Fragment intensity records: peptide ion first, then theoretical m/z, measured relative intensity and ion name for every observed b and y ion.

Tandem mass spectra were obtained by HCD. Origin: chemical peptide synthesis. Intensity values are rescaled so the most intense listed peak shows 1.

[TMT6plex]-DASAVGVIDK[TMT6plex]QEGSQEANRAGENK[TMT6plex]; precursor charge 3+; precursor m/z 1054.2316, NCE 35
345.197;0.750 b1
376.276;0.333 y1
416.234;0.250 b2
490.319;0.083 y2
503.266;0.333 b3
544.804;0.083 y8 2+
574.303;0.500 b4
673.372;0.417 b5
676.383;0.083 y4
707.919;0.083 b10 2+
730.393;0.250 b6
745.381;0.250 y12 2+
747.420;0.167 y5
829.462;0.250 b7
836.470;0.083 b12 2+
873.932;0.083 y14 2+
942.546;0.083 b8
1052.561;1.000 y15 2+
1057.573;0.583 b9
1110.074;0.083 y16 2+
1166.616;0.167 y17 2+
1244.661;0.167 y19 2+
1294.196;0.083 y20 2+
1329.714;0.167 y21 2+
1408.749;0.250 y23 2+
1489.756;0.167 y12

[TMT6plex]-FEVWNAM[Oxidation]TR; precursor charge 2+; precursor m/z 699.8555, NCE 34
175.119;0.720 y1
276.167;0.300 y2
377.239;0.540 b1
506.281;1.000 b2
605.350;0.840 b3
608.282;0.080 y5
791.429;0.390 b4
794.361;0.110 y6
893.430;0.120 y7
905.472;0.420 b5
976.509;0.350 b6
1022.472;0.120 y8
1123.544;0.060 b7
1224.592;0.070 b8

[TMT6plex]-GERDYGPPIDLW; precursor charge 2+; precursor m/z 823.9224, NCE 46
205.097;0.277 y1
287.192;0.138 b1
416.234;0.246 b2
454.227;0.292 b6 2+
502.754;1.000 b7 2+
551.280;0.646 b8 2+
572.335;0.185 b3
607.822;0.123 b9 2+
665.335;0.308 b10 2+
687.362;0.292 b4
850.426;0.123 b5
907.447;0.369 b6
1101.553;0.138 b8
1329.664;0.108 b10

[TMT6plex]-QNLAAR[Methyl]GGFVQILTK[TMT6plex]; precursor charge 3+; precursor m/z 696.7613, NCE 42
120.081;0.560 imm(F)
358.229;0.270 b1
376.276;0.880 y1
472.272;0.350 b2
477.323;0.780 y2
506.298;0.090 b8 2+
579.833;0.160 b9 2+
585.356;0.230 b3
590.407;0.820 y3
629.367;0.170 b10 2+
656.393;0.400 b4
693.396;1.000 b11 2+
703.492;0.400 y4
727.430;0.340 b5
749.938;0.300 b12 2+
806.480;0.260 b13 2+
831.550;0.190 y5
866.028;0.150 y14 2+
1191.730;0.090 y9
1385.785;0.070 b11

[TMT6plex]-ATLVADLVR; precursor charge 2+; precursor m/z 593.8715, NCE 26
175.119;0.290 y1
274.187;0.020 y2
301.207;0.120 b1
387.271;0.940 y3
402.255;0.060 b2
502.298;0.020 y4
515.339;0.100 b3
573.336;0.020 y5
614.407;0.110 b4
672.404;0.060 y6
685.445;0.070 b5
785.488;0.070 y7
800.472;1.000 b6
886.536;0.160 y8
913.556;0.180 b7
1012.624;0.230 b8

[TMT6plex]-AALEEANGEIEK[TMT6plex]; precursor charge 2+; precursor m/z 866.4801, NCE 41
301.207;0.780 b1
372.244;1.000 b2
376.276;0.550 y1
485.328;0.490 b3
505.318;0.320 y2
614.371;0.580 b4
618.402;0.220 y3
743.414;0.460 b5
747.445;0.040 y4
804.466;0.140 y5
814.451;0.200 b6
918.509;0.100 y6
928.494;0.120 b7
985.515;0.100 b8
989.547;0.090 y7
1114.558;0.150 b9
1118.589;0.040 y8
1227.642;0.030 b10
1247.632;0.040 y9
1356.684;0.020 b11
1360.716;0.020 y10
1431.753;0.020 y11

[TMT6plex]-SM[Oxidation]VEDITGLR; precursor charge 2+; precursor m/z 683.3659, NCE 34
175.119;0.450 y1
288.203;0.040 y2
317.202;0.160 b1
345.224;0.070 y3
446.272;0.060 y4
464.238;0.060 b2
559.356;1.000 y5
563.306;0.040 b3
692.349;0.070 b4
803.426;0.060 y7
807.376;0.310 b5
902.494;0.070 y8
920.460;0.060 b6
1021.507;0.030 b7
1078.529;0.060 b8
1191.613;0.030 b9

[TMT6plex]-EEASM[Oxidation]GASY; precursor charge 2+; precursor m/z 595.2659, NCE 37
182.081;1.000 y1
269.113;0.576 y2
359.213;0.185 b1
488.255;0.489 b2
559.292;0.859 b3
646.325;0.967 b4
793.360;0.337 b5
850.381;0.935 b6
921.419;0.228 b7
1008.451;0.065 b8

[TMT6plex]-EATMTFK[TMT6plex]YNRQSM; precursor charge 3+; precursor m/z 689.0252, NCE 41
150.058;0.329 y1
237.090;0.183 y2
359.213;0.951 b1
365.149;0.085 y3
430.250;0.500 b2
521.250;0.171 y4
531.298;0.829 b3
634.360;1.000 b7 2+
635.293;0.183 y5
651.845;0.098 y8 2+
662.338;0.512 b4
715.891;0.232 b8 2+
763.386;0.476 b5
772.913;0.329 b9 2+
798.356;0.281 y6
818.413;0.146 y11 2+
853.931;0.171 y12 2+
910.454;0.232 b6
1155.614;0.073 y7
1302.683;0.073 y8

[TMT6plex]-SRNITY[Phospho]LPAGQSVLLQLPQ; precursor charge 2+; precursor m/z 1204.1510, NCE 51
147.076;0.680 y1
244.129;1.000 y2
317.202;0.090 b1
473.303;0.200 b2
587.346;0.160 b3
663.344;0.110 b9 2+
691.855;0.030 b10 2+
700.430;0.090 b4
755.884;0.020 b11 2+
801.478;0.100 b5
1044.508;0.100 b6
1157.592;0.080 b7